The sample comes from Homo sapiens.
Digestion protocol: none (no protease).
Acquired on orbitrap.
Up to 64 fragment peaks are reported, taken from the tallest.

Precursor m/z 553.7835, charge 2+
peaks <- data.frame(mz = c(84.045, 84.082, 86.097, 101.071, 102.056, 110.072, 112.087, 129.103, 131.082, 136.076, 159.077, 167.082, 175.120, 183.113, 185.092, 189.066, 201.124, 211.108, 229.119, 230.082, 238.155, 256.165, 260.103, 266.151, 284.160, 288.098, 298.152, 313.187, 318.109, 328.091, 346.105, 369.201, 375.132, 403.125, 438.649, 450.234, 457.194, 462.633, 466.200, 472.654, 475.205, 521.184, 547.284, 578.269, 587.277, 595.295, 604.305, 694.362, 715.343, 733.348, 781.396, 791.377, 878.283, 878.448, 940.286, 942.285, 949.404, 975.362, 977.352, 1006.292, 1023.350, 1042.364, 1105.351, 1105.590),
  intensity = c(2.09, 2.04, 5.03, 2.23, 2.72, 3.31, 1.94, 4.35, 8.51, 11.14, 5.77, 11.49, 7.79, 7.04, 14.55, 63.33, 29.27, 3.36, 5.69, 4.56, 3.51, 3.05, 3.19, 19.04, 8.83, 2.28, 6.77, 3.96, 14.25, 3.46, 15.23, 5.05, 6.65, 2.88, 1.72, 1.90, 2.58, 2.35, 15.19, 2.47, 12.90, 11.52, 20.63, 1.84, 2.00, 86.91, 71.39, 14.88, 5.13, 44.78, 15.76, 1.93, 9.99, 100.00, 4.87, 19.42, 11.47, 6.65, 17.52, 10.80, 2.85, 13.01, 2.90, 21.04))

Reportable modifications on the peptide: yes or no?
Negative.

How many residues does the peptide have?
Number of residues: 10.

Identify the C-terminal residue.
R (arginine).

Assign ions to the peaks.
* 175.120 = y1
* 369.201 = y3
* 595.295 = y5
* 298.152 = y5(2+)
* 694.362 = y6
* 781.396 = y7
* 878.448 = y8
* 229.119 = b2
* 578.269 = y5-NH3
* 211.108 = b2-H2O
* 102.056 = a1
* 201.124 = a2
* 266.151 = internal VPS-H2O
* 284.160 = internal VPS
* 84.045 = imm(E-H2O)
* 110.072 = imm(H)
* 112.087 = imm(R-NH3)

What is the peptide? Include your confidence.
EVPSVPEHGR [almost certain]

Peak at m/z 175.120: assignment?
m/z 175.120 represents y1, namely the last residue (R), charge 1+.

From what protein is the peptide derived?
Alpha-2-macroglobulin (A2M, P01023), residues 886 to 895.

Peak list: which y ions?
y1, y3, y5, y6, y7 and y8.

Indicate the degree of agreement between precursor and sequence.
theoretical_mz=553.7831; error=+0.7 ppm.